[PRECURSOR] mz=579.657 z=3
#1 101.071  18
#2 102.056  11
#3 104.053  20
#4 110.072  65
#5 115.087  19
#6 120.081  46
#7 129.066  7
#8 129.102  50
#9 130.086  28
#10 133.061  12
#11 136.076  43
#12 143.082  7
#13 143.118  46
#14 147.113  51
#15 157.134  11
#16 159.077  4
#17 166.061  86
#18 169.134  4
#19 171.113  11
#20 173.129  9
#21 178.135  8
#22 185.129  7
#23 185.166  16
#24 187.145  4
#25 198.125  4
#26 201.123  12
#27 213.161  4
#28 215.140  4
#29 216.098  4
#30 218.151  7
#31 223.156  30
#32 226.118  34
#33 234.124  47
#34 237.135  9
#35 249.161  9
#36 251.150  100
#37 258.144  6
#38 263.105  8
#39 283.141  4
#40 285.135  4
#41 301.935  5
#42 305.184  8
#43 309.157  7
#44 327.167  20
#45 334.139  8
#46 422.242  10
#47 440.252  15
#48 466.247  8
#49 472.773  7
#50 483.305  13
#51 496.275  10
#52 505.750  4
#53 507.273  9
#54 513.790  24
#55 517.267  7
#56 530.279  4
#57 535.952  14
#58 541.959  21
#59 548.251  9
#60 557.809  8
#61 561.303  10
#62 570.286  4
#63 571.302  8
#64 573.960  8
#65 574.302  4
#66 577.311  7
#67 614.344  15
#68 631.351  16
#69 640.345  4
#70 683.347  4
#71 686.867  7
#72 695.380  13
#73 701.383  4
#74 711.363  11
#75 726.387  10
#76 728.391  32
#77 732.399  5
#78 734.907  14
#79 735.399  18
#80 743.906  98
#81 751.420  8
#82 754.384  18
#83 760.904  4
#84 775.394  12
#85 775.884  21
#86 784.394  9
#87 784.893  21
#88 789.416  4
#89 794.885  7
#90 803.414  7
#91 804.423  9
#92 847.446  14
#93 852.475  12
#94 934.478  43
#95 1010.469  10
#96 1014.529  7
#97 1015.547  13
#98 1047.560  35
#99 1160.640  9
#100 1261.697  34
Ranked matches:
1. IHPQTIISGWREATK [0.98]
Modifications: none | Chemical formula: C78H125N23O22 | Calculated monoisotopic mass: 1735.9370 Da | Observed mass: 1735.949 Da
Annotation: 251.150 [b2]; 743.906 [y13++]; 110.072 [immonium H]; 147.113 [y1]; 129.102 [y1-H2O]; 934.478 [y8]; 1047.560 [y9]; 1261.697 [y11]; 223.156 [a2]; 130.086 [y1-NH3]; 541.959 [y14+++]; 327.167 [internal-PQT]; 101.071 [immonium Q]; 735.399 [y13-NH3++]; 631.351 [y11++]; 440.252 [internal-PQTI]; 734.907 [y13-H2O++]; 847.446 [y7]; 695.380 [y12++]; 102.056 [immonium E]; 496.275 [y13+++]; 1160.640 [y10]; 577.311 [b5]; 309.157 [internal-PQT-H2O]; 686.867 [y12-NH3++]; 258.144 [internal-ISG]

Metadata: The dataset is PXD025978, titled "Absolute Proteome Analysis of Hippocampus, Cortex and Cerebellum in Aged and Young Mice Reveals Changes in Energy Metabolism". Organism(s): Mus musculus. The sample: strain: C57BL/10J; extract: SDS lysate, MED FASP LysC and trypsin digest. enzyme=trypsin. The mass spectrometer used was Q Exactive HF, with HCD as the fragmentation method.